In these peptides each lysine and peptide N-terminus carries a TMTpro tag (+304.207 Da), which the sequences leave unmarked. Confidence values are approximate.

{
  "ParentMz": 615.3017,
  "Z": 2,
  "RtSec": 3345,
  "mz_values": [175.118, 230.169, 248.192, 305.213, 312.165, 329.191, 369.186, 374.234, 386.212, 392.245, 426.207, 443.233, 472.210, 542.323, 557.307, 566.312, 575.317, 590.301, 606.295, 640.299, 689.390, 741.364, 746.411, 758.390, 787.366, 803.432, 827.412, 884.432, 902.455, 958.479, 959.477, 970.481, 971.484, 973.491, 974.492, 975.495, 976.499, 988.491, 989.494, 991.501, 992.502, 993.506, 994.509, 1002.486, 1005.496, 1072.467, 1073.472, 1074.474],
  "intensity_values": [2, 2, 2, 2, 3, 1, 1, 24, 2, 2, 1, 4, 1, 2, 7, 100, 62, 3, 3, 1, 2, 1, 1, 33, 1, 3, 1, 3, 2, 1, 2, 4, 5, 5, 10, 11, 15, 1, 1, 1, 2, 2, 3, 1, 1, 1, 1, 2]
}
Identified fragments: 566.312 -> precursor-H3PO4++, 758.390 -> y8+, 443.233 -> y5+, 590.301 -> y6+, 312.165 -> y3-NH3+, 803.432 -> b6-H3PO4+, 606.295 -> precursor-H2O++, 175.118 -> y1+, 689.390 -> b4-H3PO4+, 542.323 -> b3-H3PO4+, 305.213 -> intact tag, 386.212 -> y4+, 746.411 -> b5-H3PO4+, 329.191 -> y3+, 472.210 -> b1+, 369.186 -> y4-NH3+, 640.299 -> b3+, 426.207 -> y5-NH3+, 787.366 -> b4+, 741.364 -> y8-NH3+
Putative IDs:
- S(ph)PAFGGPGR: 90%
Modified residues: phosphorylation on S1; Molecular formula: C45[13C]7H82N13[15N]2O17P; Theoretical neutral mass: 1228.5926 Da; Explained intensity: 49%; Order not fixed by the main ion series: P2-A3, P7-G8

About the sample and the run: The proteins underwent trypsin digestion. Fragmentation = HCD.